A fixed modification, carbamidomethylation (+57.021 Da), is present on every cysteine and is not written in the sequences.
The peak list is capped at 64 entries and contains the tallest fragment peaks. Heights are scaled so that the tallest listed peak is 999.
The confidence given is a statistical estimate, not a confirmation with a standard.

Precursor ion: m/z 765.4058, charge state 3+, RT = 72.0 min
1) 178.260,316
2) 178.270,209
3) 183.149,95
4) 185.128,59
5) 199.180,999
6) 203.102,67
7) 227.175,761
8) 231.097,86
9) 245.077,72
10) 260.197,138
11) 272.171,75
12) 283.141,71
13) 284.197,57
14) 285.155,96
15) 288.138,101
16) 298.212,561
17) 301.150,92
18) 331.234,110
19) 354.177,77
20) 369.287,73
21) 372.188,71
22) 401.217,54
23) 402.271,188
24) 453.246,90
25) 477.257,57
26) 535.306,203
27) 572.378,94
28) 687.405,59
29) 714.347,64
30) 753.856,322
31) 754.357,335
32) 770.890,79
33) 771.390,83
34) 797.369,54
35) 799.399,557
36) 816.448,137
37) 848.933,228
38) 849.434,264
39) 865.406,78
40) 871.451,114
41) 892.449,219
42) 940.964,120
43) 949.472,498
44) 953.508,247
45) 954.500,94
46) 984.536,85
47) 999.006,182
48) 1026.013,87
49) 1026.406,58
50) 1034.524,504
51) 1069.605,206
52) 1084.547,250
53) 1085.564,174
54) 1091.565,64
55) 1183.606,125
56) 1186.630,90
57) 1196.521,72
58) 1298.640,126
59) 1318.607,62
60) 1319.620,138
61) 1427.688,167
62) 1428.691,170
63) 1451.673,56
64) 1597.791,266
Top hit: ILAVNSVGLEDVMHEDAVAALK
Match confidence: firm, 99%
PTMs: none
Formula: C100H168N26O33S
Calculated monoisotopic mass: 2293.1988 Da
Precursor mass error: -1.4 ppm
Explained intensity: 70%
Cleavages seen: 18 of 21
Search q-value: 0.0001
From protein: Disks large homolog 4 (DLG4, A0A096P2M8)
Order taken from the database: A17-V18, L21-K22
Annotated peaks:
m/z 260.20: y2
m/z 331.23: y3
m/z 402.27: y4
m/z 572.38: y6
m/z 687.41: y7
m/z 816.45: y8
m/z 953.51: y9
m/z 477.26: y9++
m/z 1084.55: y10
m/z 1183.61: y11
m/z 1298.64: y12
m/z 1427.69: y13
m/z 714.35: y13++
m/z 770.89: y14++
m/z 1597.79: y15
m/z 799.40: y15++
m/z 848.93: y16++
m/z 892.45: y17++
m/z 949.47: y18++
m/z 999.01: y19++
m/z 1034.52: y20++
m/z 227.18: b2
m/z 298.21: b3
m/z 940.96: y18-NH3++
m/z 1026.01: y20-NH3++
m/z 199.18: a2
m/z 185.13: internal LA
m/z 245.08: internal ED
m/z 283.14: internal VNS-H2O
m/z 284.20: internal LAV
m/z 285.16: internal AVN
m/z 301.15: internal VNS
m/z 372.19: internal AVNS
m/z 771.39: y14++ iso1
m/z 849.43: y16++ iso1
m/z 1428.69: y13 iso1

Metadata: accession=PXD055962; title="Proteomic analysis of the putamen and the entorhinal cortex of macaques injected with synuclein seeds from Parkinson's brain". Baboons were injected in the striatum with small or large alpha-synuclein proteopathic seeds purified from Parkinson's disease brains to study prion-like spreading in primates. Proteomics of the putamen (local) and entorhinal cortex (distant) was performed to assess temporal and spatial responses to seed injection. Putamen and entorhinal cortex patches lysed in RIPA; 5 µg protein short SDS-PAGE, in-gel trypsin digestion, peptide extraction; label-free LC-MS/MS on Orbitrap Fusion Lumos. The sample: organism: Papio (baboon). Cleaved with trypsin. Fragment spectra were generated by HCD and measured on Orbitrap Fusion Lumos.